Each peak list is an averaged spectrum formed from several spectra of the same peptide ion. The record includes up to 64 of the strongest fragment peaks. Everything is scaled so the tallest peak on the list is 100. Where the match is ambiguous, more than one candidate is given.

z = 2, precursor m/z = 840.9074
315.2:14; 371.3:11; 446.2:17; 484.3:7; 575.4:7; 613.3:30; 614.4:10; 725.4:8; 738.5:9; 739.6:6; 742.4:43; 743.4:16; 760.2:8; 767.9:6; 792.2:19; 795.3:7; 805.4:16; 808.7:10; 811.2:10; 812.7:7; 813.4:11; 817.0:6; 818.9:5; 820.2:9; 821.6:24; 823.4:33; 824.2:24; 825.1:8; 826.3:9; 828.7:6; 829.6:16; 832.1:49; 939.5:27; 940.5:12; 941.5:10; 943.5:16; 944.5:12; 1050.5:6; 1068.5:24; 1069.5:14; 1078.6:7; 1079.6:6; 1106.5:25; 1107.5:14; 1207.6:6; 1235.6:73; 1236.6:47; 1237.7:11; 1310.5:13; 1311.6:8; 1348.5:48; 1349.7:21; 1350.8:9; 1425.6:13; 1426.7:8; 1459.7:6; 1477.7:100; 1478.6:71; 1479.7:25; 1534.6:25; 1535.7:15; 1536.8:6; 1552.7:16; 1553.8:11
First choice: VRDLEESNYELEGK 0.99
Explained intensity: 72%
Source protein: Keratin, type I cytoskeletal 10 (Krt10, Q6IFW6)
Order taken from the database: V1-R2, S7-N8
Annotated peaks: 315.2: y3-H2O | 371.3: b3 | 446.2: y4 | 484.3: b4 | 575.4: y5 | 613.3: b5 | 614.4: b5 iso1 | 725.4: b6-NH3 | 738.5: y6 | 742.4: b6 | 743.4: b6 iso1 | 767.9: b13²⁺ | 832.1: p-H2O²⁺ | 939.5: y8 | 940.5: y8 iso1 | 943.5: b8 | 944.5: b8 iso1 | 1050.5: y9-H2O | 1068.5: y9 | 1069.5: y9 iso1 | 1078.6: a9 | 1106.5: b9 | 1107.5: b9 iso1 | 1207.6: a10 | 1235.6: b10 | 1236.6: b10 iso1 | 1310.5: y11 | 1311.6: y11 iso1 | 1348.5: b11 | 1349.7: b11 iso1 | 1425.6: y12 | 1426.7: y12 iso1 | 1459.7: b12-H2O | 1477.7: b12 | 1478.6: b12 iso1 | 1534.6: b13 | 1535.7: b13 iso1

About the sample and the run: organism=Rattus norvegicus. Fragmentation used: CID. Fragment tolerance: 0.5 m/z.